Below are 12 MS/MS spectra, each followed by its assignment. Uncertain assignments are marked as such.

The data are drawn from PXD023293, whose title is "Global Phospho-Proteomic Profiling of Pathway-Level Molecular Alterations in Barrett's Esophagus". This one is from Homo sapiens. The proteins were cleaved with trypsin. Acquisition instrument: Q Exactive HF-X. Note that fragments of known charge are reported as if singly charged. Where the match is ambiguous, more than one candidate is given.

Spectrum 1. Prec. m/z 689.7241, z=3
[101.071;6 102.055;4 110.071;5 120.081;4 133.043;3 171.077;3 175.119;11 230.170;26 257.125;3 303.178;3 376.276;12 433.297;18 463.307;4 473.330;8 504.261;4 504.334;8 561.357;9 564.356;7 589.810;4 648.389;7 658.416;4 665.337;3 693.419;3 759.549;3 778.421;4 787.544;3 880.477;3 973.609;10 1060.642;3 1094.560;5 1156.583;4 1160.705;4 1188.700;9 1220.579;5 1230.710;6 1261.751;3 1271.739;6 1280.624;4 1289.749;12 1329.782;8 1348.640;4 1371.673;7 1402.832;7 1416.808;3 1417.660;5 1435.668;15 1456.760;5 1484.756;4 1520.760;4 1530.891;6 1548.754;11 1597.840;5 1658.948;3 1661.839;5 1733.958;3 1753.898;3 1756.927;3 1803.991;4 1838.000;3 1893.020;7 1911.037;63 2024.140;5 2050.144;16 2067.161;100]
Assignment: [+229.1629]-SK[+229.1629]LGESQTLQQFSR (confidence 99%)
Peak identities:
[101.071;6[Imm-Q] 102.055;4[Imm-E] 110.071;5[?] 120.081;4[Imm-F] 133.043;3[?] 171.077;3[?] 175.119;11[y1] 230.170;26[tag ion] 257.125;3[?] 303.178;3[?] 376.276;12[?] 433.297;18[?] 463.307;4[?] 473.330;8[?] 504.261;4[?] 504.334;8[?] 561.357;9[?] 564.356;7[?] 589.810;4[?] 648.389;7[?] 658.416;4[?] 665.337;3[y5] 693.419;3[?] 759.549;3[a3] 778.421;4[y6] 787.544;3[b3] 880.477;3[?] 973.609;10[b5] 1060.642;3[b6] 1094.560;5[y9] 1156.583;4[?] 1160.705;4[a7] 1188.700;9[b7] 1220.579;5[?] 1230.710;6[?] 1261.751;3[a8] 1271.739;6[b8-H2O] 1280.624;4[y11] 1289.749;12[b8] 1329.782;8[?] 1348.640;4[?] 1371.673;7[?] 1402.832;7[b9] 1416.808;3[?] 1417.660;5[?] 1435.668;15[?] 1456.760;5[?] 1484.756;4[?] 1520.760;4[?] 1530.891;6[b10] 1548.754;11[?] 1597.840;5[?] 1658.948;3[b11] 1661.839;5[?] 1733.958;3[?] 1753.898;3[?] 1756.927;3[?] 1803.991;4[?] 1838.000;3[?] 1893.020;7[?] 1911.037;63[?] 2024.140;5[?] 2050.144;16[?] 2067.161;100[precursor]]

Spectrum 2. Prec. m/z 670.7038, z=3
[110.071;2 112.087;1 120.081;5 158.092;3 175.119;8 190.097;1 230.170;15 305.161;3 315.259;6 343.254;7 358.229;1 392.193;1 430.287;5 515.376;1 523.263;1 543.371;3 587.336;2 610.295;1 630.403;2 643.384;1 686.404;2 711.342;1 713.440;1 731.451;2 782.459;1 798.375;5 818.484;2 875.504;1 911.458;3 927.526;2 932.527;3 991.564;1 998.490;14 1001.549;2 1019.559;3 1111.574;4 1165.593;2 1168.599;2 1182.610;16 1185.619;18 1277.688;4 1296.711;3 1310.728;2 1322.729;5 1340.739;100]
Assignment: [+229.1629]-AASAGVPYHGEVPVSLAR (confidence 60%); another sequence or form (confidence 40%)
Peak identities:
[110.071;2[Imm-H] 112.087;1[Imm-R-NH3] 120.081;5[?] 158.092;3[y1-NH3] 175.119;8[y1] 190.097;1[?] 230.170;15[tag ion] 305.161;3[?] 315.259;6[?] 343.254;7[?] 358.229;1[?] 392.193;1[?] 430.287;5[?] 515.376;1[?] 523.263;1[?] 543.371;3[?] 587.336;2[b5] 610.295;1[?] 630.403;2[?] 643.384;1[?] 686.404;2[b6] 711.342;1[?] 713.440;1[?] 731.451;2[?] 782.459;1[?] 798.375;5[?] 818.484;2[?] 875.504;1[?] 911.458;3[?] 927.526;2[y9] 932.527;3[?] 991.564;1[?] 998.490;14[?] 1001.549;2[?] 1019.559;3[?] 1111.574;4[?] 1165.593;2[?] 1168.599;2[?] 1182.610;16[?] 1185.619;18[?] 1277.688;4[?] 1296.711;3[?] 1310.728;2[?] 1322.729;5[?] 1340.739;100[?]]

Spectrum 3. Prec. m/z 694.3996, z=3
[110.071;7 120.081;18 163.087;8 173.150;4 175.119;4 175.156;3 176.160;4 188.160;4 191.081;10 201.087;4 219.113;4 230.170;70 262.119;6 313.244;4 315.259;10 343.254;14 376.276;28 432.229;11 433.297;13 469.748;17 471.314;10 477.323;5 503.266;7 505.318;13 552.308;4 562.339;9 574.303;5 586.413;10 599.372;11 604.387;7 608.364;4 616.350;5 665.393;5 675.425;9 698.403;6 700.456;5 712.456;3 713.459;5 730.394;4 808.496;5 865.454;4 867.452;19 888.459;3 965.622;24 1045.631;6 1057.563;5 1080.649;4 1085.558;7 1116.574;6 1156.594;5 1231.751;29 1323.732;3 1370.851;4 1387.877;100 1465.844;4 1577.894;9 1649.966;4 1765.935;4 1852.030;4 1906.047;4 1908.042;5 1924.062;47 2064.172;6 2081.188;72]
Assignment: [+229.1629]-SDALNSAIDK[+229.1629]MTK[+229.1629] (confidence 90%)
Peak identities:
[110.071;7[?] 120.081;18[?] 163.087;8[?] 173.150;4[?] 175.119;4[?] 175.156;3[?] 176.160;4[?] 188.160;4[?] 191.081;10[?] 201.087;4[?] 219.113;4[?] 230.170;70[tag ion] 262.119;6[?] 313.244;4[?] 315.259;10[?] 343.254;14[?] 376.276;28[y1] 432.229;11[b2] 433.297;13[?] 469.748;17[?] 471.314;10[?] 477.323;5[y2] 503.266;7[b3] 505.318;13[?] 552.308;4[?] 562.339;9[?] 574.303;5[?] 586.413;10[?] 599.372;11[?] 604.387;7[?] 608.364;4[y3] 616.350;5[b4] 665.393;5[?] 675.425;9[?] 698.403;6[?] 700.456;5[?] 712.456;3[?] 713.459;5[?] 730.394;4[b5] 808.496;5[?] 865.454;4[?] 867.452;19[?] 888.459;3[b7] 965.622;24[y4] 1045.631;6[?] 1057.563;5[?] 1080.649;4[y5] 1085.558;7[?] 1116.574;6[b9] 1156.594;5[?] 1231.751;29[?] 1323.732;3[?] 1370.851;4[?] 1387.877;100[?] 1465.844;4[y9] 1577.894;9[?] 1649.966;4[y11] 1765.935;4[?] 1852.030;4[?] 1906.047;4[?] 1908.042;5[?] 1924.062;47[?] 2064.172;6[?] 2081.188;72[precursor]]

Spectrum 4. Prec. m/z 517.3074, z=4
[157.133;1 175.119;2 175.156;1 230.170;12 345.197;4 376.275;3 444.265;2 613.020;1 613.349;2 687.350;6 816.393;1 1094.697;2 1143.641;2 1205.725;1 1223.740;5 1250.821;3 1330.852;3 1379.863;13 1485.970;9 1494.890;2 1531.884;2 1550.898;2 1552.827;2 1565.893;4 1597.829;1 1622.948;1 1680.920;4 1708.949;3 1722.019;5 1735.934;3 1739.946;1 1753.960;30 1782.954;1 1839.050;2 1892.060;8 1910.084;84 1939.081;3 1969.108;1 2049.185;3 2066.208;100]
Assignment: [+229.1629]-DVQDEC[+57.0215]K[+229.1629]K[+229.1629]K[+229.1629] (confidence 90%)
Peak identities:
[157.133;1[?] 175.119;2[?] 175.156;1[?] 230.170;12[tag ion] 345.197;4[b1] 376.275;3[y1] 444.265;2[b2] 613.020;1[?] 613.349;2[?] 687.350;6[b4] 816.393;1[b5] 1094.697;2[?] 1143.641;2[?] 1205.725;1[?] 1223.740;5[?] 1250.821;3[y4] 1330.852;3[?] 1379.863;13[y5] 1485.970;9[?] 1494.890;2[y6] 1531.884;2[?] 1550.898;2[?] 1552.827;2[?] 1565.893;4[?] 1597.829;1[?] 1622.948;1[y7] 1680.920;4[?] 1708.949;3[?] 1722.019;5[y8] 1735.934;3[?] 1739.946;1[?] 1753.960;30[?] 1782.954;1[?] 1839.050;2[?] 1892.060;8[?] 1910.084;84[?] 1939.081;3[?] 1969.108;1[?] 2049.185;3[?] 2066.208;100[precursor]]

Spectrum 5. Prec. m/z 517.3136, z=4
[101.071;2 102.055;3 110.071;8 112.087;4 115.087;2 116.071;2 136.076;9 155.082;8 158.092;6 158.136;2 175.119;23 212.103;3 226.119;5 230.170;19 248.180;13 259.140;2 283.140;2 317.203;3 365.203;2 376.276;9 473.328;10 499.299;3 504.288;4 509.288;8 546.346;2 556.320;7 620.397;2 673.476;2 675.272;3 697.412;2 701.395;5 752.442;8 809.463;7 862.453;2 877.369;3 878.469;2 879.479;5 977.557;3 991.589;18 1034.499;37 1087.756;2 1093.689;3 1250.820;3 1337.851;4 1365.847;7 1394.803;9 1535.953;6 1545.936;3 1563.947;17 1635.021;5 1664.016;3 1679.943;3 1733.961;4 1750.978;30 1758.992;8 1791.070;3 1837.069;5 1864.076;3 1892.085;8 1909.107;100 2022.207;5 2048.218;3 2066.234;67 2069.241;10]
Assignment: [+229.1629]-NK[+229.1629]GK[+229.1629]YSPTVQTR (confidence 90%)
Peak identities:
[101.071;2[Imm-Q] 102.055;3[?] 110.071;8[?] 112.087;4[Imm-R-NH3] 115.087;2[?] 116.071;2[?] 136.076;9[Imm-Y] 155.082;8[?] 158.092;6[y1-NH3] 158.136;2[?] 175.119;23[y1] 212.103;3[?] 226.119;5[?] 230.170;19[tag ion] 248.180;13[?] 259.140;2[y2-NH3] 283.140;2[?] 317.203;3[?] 365.203;2[?] 376.276;9[?] 473.328;10[?] 499.299;3[?] 504.288;4[?] 509.288;8[?] 546.346;2[?] 556.320;7[?] 620.397;2[?] 673.476;2[a2] 675.272;3[?] 697.412;2[?] 701.395;5[y6] 752.442;8[?] 809.463;7[?] 862.453;2[?] 877.369;3[?] 878.469;2[?] 879.479;5[?] 977.557;3[?] 991.589;18[?] 1034.499;37[?] 1087.756;2[?] 1093.689;3[?] 1250.820;3[?] 1337.851;4[a6] 1365.847;7[b6] 1394.803;9[?] 1535.953;6[a8] 1545.936;3[b8-H2O] 1563.947;17[b8] 1635.021;5[?] 1664.016;3[?] 1679.943;3[?] 1733.961;4[?] 1750.978;30[?] 1758.992;8[?] 1791.070;3[b10] 1837.069;5[?] 1864.076;3[?] 1892.085;8[?] 1909.107;100[?] 2022.207;5[?] 2048.218;3[?] 2066.234;67[precursor] 2069.241;10[?]]

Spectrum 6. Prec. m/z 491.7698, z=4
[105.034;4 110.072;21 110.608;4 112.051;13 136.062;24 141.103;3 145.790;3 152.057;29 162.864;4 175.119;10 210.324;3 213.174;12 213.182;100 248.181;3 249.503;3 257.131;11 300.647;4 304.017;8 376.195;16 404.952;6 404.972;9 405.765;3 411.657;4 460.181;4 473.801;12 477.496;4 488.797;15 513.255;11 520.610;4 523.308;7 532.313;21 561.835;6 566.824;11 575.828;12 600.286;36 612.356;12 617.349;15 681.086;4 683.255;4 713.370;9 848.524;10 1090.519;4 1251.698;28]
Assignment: [+229.1629]-SK[+229.1629]SSQSSTLSHSNR (confidence 99%)
Peak identities:
[105.034;4[?] 110.072;21[Imm-H] 110.608;4[?] 112.051;13[?] 136.062;24[?] 141.103;3[?] 145.790;3[?] 152.057;29[?] 162.864;4[?] 175.119;10[y1] 210.324;3[?] 213.174;12[?] 213.182;100[?] 248.181;3[?] 249.503;3[?] 257.131;11[y4²⁺] 300.647;4[y5²⁺] 304.017;8[?] 376.195;16[y3] 404.952;6[?] 404.972;9[?] 405.765;3[?] 411.657;4[?] 460.181;4[?] 473.801;12[?] 477.496;4[?] 488.797;15[b5²⁺] 513.255;11[y4] 520.610;4[?] 523.308;7[b6-H2O²⁺] 532.313;21[b6²⁺] 561.835;6[?] 566.824;11[b7-H2O²⁺] 575.828;12[b7²⁺] 600.286;36[y5] 612.356;12[?] 617.349;15[b8-H2O²⁺] 681.086;4[?] 683.255;4[?] 713.370;9[y6] 848.524;10[b4] 1090.519;4[?] 1251.698;28[b8]]

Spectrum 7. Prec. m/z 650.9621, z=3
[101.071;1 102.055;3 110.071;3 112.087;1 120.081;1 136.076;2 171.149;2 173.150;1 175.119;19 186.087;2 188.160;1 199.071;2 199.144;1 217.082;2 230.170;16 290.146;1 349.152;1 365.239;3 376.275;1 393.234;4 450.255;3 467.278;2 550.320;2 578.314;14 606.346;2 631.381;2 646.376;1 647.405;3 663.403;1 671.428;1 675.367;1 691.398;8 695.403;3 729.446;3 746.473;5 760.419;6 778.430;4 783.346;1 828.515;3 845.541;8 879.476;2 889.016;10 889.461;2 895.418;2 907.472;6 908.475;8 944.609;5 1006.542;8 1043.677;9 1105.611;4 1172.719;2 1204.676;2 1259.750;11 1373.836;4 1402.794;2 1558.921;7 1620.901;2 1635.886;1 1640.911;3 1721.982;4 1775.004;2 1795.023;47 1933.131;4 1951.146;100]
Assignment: [+229.1629]-TFQC[+57.0215]ELC[+57.0215]SYTC[+57.0215]PR (confidence 90%)
Peak identities:
[101.071;1[Imm-Q] 102.055;3[Imm-E] 110.071;3[?] 112.087;1[Imm-R-NH3] 120.081;1[Imm-F] 136.076;2[Imm-Y] 171.149;2[?] 173.150;1[?] 175.119;19[y1] 186.087;2[?] 188.160;1[?] 199.071;2[?] 199.144;1[?] 217.082;2[?] 230.170;16[tag ion] 290.146;1[?] 349.152;1[?] 365.239;3[?] 376.275;1[?] 393.234;4[?] 450.255;3[?] 467.278;2[?] 550.320;2[?] 578.314;14[?] 606.346;2[b3] 631.381;2[?] 646.376;1[?] 647.405;3[?] 663.403;1[?] 671.428;1[?] 675.367;1[?] 691.398;8[?] 695.403;3[?] 729.446;3[?] 746.473;5[?] 760.419;6[?] 778.430;4[?] 783.346;1[y6] 828.515;3[?] 845.541;8[?] 879.476;2[?] 889.016;10[?] 889.461;2[?] 895.418;2[b5] 907.472;6[?] 908.475;8[?] 944.609;5[?] 1006.542;8[?] 1043.677;9[?] 1105.611;4[?] 1172.719;2[?] 1204.676;2[?] 1259.750;11[?] 1373.836;4[?] 1402.794;2[?] 1558.921;7[?] 1620.901;2[?] 1635.886;1[?] 1640.911;3[?] 1721.982;4[?] 1775.004;2[?] 1795.023;47[?] 1933.131;4[?] 1951.146;100[?]]

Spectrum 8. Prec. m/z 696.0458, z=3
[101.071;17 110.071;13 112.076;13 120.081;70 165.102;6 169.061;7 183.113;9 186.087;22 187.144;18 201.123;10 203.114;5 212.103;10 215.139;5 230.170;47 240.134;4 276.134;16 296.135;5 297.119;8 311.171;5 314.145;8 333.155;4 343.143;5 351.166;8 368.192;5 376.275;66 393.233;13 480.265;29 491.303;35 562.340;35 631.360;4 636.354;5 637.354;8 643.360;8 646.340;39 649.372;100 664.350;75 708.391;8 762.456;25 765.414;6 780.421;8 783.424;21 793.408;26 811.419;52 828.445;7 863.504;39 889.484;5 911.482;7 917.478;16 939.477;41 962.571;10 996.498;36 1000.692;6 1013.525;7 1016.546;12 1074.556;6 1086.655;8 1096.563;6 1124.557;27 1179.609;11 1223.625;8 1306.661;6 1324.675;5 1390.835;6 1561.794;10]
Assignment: [+229.1629]-YSPSFQGQVTISADK[+229.1629] (confidence 99%)
Peak identities:
[101.071;17[Imm-Q] 110.071;13[?] 112.076;13[?] 120.081;70[Imm-F] 165.102;6[?] 169.061;7[?] 183.113;9[internal VT-H2O] 186.087;22[internal QG] 187.144;18[internal TI-CO] 201.123;10[internal VT] 203.114;5[?] 212.103;10[?] 215.139;5[internal TI] 230.170;47[tag ion] 240.134;4[?] 276.134;16[internal FQ] 296.135;5[?] 297.119;8[?] 311.171;5[?] 314.145;8[internal QGQ] 333.155;4[internal FQG] 343.143;5[?] 351.166;8[?] 368.192;5[?] 376.275;66[y1] 393.233;13[b1] 480.265;29[b2] 491.303;35[y2] 562.340;35[y3] 631.360;4[y4-H2O] 636.354;5[a4] 637.354;8[?] 643.360;8[?] 646.340;39[b4-H2O] 649.372;100[y4] 664.350;75[b4] 708.391;8[?] 762.456;25[y5] 765.414;6[?] 780.421;8[?] 783.424;21[a5] 793.408;26[b5-H2O] 811.419;52[b5] 828.445;7[?] 863.504;39[y6] 889.484;5[?] 911.482;7[a6] 917.478;16[?] 939.477;41[b6] 962.571;10[y7] 996.498;36[b7] 1000.692;6[?] 1013.525;7[?] 1016.546;12[?] 1074.556;6[?] 1086.655;8[?] 1096.563;6[a8] 1124.557;27[b8] 1179.609;11[?] 1223.625;8[b9] 1306.661;6[b10-H2O] 1324.675;5[b10] 1390.835;6[?] 1561.794;10[?]]

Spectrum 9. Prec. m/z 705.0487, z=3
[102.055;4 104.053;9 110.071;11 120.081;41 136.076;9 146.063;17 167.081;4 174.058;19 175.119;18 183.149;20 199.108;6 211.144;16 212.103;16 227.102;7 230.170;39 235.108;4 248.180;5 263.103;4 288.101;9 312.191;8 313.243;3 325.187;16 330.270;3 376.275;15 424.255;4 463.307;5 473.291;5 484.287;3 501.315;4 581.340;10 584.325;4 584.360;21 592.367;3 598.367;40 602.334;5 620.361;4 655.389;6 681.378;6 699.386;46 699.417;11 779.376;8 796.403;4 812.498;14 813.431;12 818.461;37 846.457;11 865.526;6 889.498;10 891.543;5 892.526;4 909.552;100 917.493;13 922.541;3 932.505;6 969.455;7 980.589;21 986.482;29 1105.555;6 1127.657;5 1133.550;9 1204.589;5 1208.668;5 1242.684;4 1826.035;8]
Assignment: [+42.0106]-MNPEK[+229.1629]DFAPLTPNIVR (confidence 99%)
Peak identities:
[102.055;4[Imm-E] 104.053;9[Imm-M] 110.071;11[?] 120.081;41[Imm-F] 136.076;9[?] 146.063;17[a1] 167.081;4[?] 174.058;19[b1] 175.119;18[y1] 183.149;20[internal PL-CO] 199.108;6[internal TP] 211.144;16[internal PL] 212.103;16[internal NP] 227.102;7[internal PE] 230.170;39[tag ion] 235.108;4[internal DF-CO] 248.180;5[?] 263.103;4[internal DF] 288.101;9[b2] 312.191;8[internal PLT] 313.243;3[?] 325.187;16[internal PNI] 330.270;3[?] 376.275;15[?] 424.255;4[internal PNIV] 463.307;5[?] 473.291;5[internal K[+229.1629]D] 484.287;3[y4-NH3] 501.315;4[y4] 581.340;10[y5-NH3] 584.325;4[internal EK[+229.1629]D-H2O] 584.360;21[internal PEK[+229.1629]] 592.367;3[?] 598.367;40[y5] 602.334;5[internal EK[+229.1629]D] 620.361;4[internal K[+229.1629]DF] 655.389;6[?] 681.378;6[?] 699.386;46[internal PEK[+229.1629]D] 699.417;11[y6] 779.376;8[?] 796.403;4[?] 812.498;14[y7] 813.431;12[?] 818.461;37[?] 846.457;11[internal PEK[+229.1629]DF] 865.526;6[?] 889.498;10[?] 891.543;5[y8-H2O] 892.526;4[y8-NH3] 909.552;100[y8] 917.493;13[internal PEK[+229.1629]DFA] 922.541;3[?] 932.505;6[?] 969.455;7[b6-NH3] 980.589;21[y9] 986.482;29[b6] 1105.555;6[a7] 1127.657;5[y10] 1133.550;9[b7] 1204.589;5[b8] 1208.668;5[?] 1242.684;4[y11] 1826.035;8[y14]]

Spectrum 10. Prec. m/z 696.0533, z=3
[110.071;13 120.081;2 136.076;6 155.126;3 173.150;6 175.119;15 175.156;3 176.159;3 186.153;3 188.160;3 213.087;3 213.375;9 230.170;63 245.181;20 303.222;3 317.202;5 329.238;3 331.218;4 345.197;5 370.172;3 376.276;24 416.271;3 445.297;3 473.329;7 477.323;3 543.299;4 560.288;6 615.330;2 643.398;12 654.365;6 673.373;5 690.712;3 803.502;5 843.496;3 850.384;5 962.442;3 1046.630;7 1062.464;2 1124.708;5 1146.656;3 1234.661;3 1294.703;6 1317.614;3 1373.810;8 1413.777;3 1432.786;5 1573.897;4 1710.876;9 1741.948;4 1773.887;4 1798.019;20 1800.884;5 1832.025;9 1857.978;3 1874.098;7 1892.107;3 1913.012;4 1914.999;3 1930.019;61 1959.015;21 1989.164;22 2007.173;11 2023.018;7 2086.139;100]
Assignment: [+229.1629]-DSQIC[+57.0215]ELK[+229.1629]YDK[+229.1629] (confidence 90%)
Peak identities:
[110.071;13[?] 120.081;2[?] 136.076;6[Imm-Y] 155.126;3[?] 173.150;6[?] 175.119;15[?] 175.156;3[?] 176.159;3[?] 186.153;3[?] 188.160;3[?] 213.087;3[?] 213.375;9[?] 230.170;63[tag ion] 245.181;20[?] 303.222;3[?] 317.202;5[a1] 329.238;3[?] 331.218;4[?] 345.197;5[b1] 370.172;3[?] 376.276;24[y1] 416.271;3[?] 445.297;3[?] 473.329;7[?] 477.323;3[?] 543.299;4[?] 560.288;6[b3] 615.330;2[?] 643.398;12[?] 654.365;6[y3] 673.373;5[b4] 690.712;3[?] 803.502;5[?] 843.496;3[?] 850.384;5[?] 962.442;3[b6] 1046.630;7[?] 1062.464;2[?] 1124.708;5[y5] 1146.656;3[?] 1234.661;3[?] 1294.703;6[?] 1317.614;3[?] 1373.810;8[?] 1413.777;3[y7] 1432.786;5[b8] 1573.897;4[?] 1710.876;9[b10] 1741.948;4[y10] 1773.887;4[?] 1798.019;20[?] 1800.884;5[?] 1832.025;9[?] 1857.978;3[?] 1874.098;7[?] 1892.107;3[?] 1913.012;4[?] 1914.999;3[?] 1930.019;61[?] 1959.015;21[?] 1989.164;22[?] 2007.173;11[?] 2023.018;7[?] 2086.139;100[precursor]]

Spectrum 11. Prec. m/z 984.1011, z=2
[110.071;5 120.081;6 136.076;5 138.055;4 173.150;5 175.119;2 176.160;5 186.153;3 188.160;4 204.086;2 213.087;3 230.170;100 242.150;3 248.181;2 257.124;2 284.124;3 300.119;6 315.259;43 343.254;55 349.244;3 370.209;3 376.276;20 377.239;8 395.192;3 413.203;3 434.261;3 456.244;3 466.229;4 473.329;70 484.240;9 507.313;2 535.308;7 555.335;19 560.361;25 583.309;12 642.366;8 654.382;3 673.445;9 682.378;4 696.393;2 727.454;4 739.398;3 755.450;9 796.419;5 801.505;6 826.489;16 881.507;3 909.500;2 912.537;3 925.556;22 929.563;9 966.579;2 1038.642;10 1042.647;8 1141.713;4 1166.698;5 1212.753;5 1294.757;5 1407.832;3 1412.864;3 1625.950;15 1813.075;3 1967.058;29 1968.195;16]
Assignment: [+229.1629]-IPDSIAVIQQLSPK[+229.1629] (confidence 99%)
Peak identities:
[110.071;5[?] 120.081;6[?] 136.076;5[?] 138.055;4[?] 173.150;5[?] 175.119;2[?] 176.160;5[?] 186.153;3[?] 188.160;4[?] 204.086;2[?] 213.087;3[internal PD] 230.170;100[tag ion] 242.150;3[internal IQ] 248.181;2[?] 257.124;2[internal QQ] 284.124;3[?] 300.119;6[internal PDS] 315.259;43[a1] 343.254;55[b1] 349.244;3[?] 370.209;3[internal IQQ] 376.276;20[y1] 377.239;8[?] 395.192;3[?] 413.203;3[internal PDSI] 434.261;3[?] 456.244;3[?] 466.229;4[?] 473.329;70[y2] 484.240;9[internal PDSIA] 507.313;2[?] 535.308;7[?] 555.335;19[b3] 560.361;25[y3] 583.309;12[internal PDSIAV] 642.366;8[b4] 654.382;3[?] 673.445;9[y4] 682.378;4[?] 696.393;2[?] 727.454;4[a5] 739.398;3[?] 755.450;9[b5] 796.419;5[?] 801.505;6[y5] 826.489;16[b6] 881.507;3[?] 909.500;2[?] 912.537;3[y6-NH3] 925.556;22[b7] 929.563;9[y6] 966.579;2[?] 1038.642;10[b8] 1042.647;8[y7] 1141.713;4[y8] 1166.698;5[b9] 1212.753;5[y9] 1294.757;5[b10] 1407.832;3[b11] 1412.864;3[y11] 1625.950;15[?] 1813.075;3[?] 1967.058;29[?] 1968.195;16[?]]

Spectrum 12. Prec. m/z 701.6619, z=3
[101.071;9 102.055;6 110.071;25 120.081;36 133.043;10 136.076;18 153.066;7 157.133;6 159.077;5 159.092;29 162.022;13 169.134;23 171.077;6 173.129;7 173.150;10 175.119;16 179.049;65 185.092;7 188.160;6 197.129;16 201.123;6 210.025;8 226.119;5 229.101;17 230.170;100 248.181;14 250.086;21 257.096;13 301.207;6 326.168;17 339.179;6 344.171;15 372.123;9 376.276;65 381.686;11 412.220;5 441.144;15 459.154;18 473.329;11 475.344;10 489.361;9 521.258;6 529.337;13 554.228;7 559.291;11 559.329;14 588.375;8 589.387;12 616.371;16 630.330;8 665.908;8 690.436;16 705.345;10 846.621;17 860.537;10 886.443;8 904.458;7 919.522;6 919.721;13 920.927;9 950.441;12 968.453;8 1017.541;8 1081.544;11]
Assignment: [+229.1629]-SGM[+15.9949]TTGSTLPVEGGFWAC[+57.0215] (confidence 90%)
Peak identities:
[101.071;9[?] 102.055;6[Imm-E] 110.071;25[?] 120.081;36[Imm-F] 133.043;10[Imm-C(cam)] 136.076;18[?] 153.066;7[?] 157.133;6[?] 159.077;5[?] 159.092;29[Imm-W] 162.022;13[?] 169.134;23[?] 171.077;6[?] 173.129;7[?] 173.150;10[?] 175.119;16[?] 179.049;65[y1] 185.092;7[?] 188.160;6[?] 197.129;16[?] 201.123;6[?] 210.025;8[?] 226.119;5[?] 229.101;17[?] 230.170;100[tag ion] 248.181;14[?] 250.086;21[y2] 257.096;13[?] 301.207;6[?] 326.168;17[internal PVE] 339.179;6[?] 344.171;15[?] 372.123;9[?] 376.276;65[?] 381.686;11[?] 412.220;5[?] 441.144;15[?] 459.154;18[?] 473.329;11[?] 475.344;10[?] 489.361;9[?] 521.258;6[b3] 529.337;13[?] 554.228;7[?] 559.291;11[?] 559.329;14[?] 588.375;8[?] 589.387;12[?] 616.371;16[?] 630.330;8[?] 665.908;8[?] 690.436;16[?] 705.345;10[b5-H2O] 846.621;17[?] 860.537;10[?] 886.443;8[?] 904.458;7[b8-CH4SO] 919.522;6[?] 919.721;13[?] 920.927;9[?] 950.441;12[b8-H2O] 968.453;8[b8] 1017.541;8[b9-CH4SO] 1081.544;11[b9]]